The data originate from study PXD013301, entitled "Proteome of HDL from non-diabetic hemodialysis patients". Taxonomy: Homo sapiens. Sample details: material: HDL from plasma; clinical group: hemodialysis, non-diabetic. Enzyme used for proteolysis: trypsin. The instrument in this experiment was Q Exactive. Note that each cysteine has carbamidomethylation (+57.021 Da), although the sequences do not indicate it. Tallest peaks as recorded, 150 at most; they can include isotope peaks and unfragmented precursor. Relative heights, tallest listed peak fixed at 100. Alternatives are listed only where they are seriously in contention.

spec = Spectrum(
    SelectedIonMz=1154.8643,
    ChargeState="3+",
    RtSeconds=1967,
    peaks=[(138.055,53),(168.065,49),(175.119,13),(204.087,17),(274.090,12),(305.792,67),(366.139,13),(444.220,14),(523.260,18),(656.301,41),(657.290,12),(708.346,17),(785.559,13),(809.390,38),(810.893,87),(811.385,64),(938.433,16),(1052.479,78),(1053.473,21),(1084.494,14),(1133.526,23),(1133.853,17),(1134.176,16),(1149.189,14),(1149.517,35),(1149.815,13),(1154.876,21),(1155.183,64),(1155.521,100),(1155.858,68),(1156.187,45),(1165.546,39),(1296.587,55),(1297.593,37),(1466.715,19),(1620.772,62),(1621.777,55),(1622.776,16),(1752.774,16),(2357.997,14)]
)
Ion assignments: 810.893 y15^2, 1052.479 y9, 1620.772 y15, 1296.587 y11, 1621.777 y15 13C, 656.301 b6, 1165.546 y10, 809.390 y7, 1297.593 y11 13C, 1149.517 b21^2, 1133.526 precursor-CH4SO^3, 1053.473 y9 13C, 1466.715 y13, 523.260 y4, 1133.853 precursor-CH4SO^3 13C, 708.346 y6, 938.433 y8, 1622.776 y15 13C2, 444.220 b4, 1149.189 precursor-NH3^3, 175.119 y1
Candidate: TEGRPDM(ox)KTELFSSSCPGGIMLNETGQGYQR, 90%
Error: +1.8 ppm
Intensity explained: 52%
Backbone bonds with an ion: 12 of 30
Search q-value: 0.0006
Protein match: Apolipoprotein M (APOM, O95445)
Protein positions: 113-143
Organism: Homo sapiens
Residues the ladder does not order: T1-R4, P5-D6, M7-C16, P17-G18, G19-I20, G26-Q27, G28-Q30